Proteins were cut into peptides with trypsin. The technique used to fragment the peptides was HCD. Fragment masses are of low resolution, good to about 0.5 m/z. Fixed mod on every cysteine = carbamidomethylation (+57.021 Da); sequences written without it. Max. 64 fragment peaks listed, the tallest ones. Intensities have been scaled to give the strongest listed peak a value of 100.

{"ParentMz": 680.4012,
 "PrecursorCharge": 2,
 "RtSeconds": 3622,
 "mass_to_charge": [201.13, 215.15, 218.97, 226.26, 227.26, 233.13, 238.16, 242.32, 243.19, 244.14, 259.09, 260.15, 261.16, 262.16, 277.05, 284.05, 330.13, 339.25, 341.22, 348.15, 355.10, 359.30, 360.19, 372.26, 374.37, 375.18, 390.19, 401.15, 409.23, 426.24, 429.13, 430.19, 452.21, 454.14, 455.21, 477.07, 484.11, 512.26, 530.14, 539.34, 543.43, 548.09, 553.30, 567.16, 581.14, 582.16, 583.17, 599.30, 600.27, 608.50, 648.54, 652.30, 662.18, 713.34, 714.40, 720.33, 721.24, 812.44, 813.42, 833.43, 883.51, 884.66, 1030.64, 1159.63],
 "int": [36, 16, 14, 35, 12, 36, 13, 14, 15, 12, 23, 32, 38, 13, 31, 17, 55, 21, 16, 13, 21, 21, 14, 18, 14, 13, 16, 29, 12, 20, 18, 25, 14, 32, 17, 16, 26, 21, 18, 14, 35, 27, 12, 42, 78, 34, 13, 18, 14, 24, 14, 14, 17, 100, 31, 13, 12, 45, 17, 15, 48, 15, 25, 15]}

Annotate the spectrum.
201.13 -> b2 | 243.19 -> y2-17 | 260.15 -> y2 | 330.13 -> b3 | 341.22 -> y3-18 | 359.30 -> y3 | 430.19 -> y4 | 477.07 -> b4 | 530.14 -> b5-18 | 543.43 -> y5 | 548.09 -> b5 | 713.34 -> y7 | 714.40 -> y7 isotope | 812.44 -> y8 | 813.42 -> y8 isotope | 883.51 -> y9 | 884.66 -> y9 isotope | 1030.64 -> y10 | 1159.63 -> y11

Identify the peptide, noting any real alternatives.
SLEM[Oxidation]AVGLLAVLK, probability 99%

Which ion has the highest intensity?
At m/z 713.34 the ion is y7, which denotes the last 7 residues (GLLAVLK), charge 1+.

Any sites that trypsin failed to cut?
The peptide contains none.

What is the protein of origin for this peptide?
Dimodular nonribosomal peptide synthase (dhbF, P45745), residues 1574 to 1586.

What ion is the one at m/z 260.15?
The signal at m/z 260.15 is annotated y2: the last 2 residues (LK), charge 1+.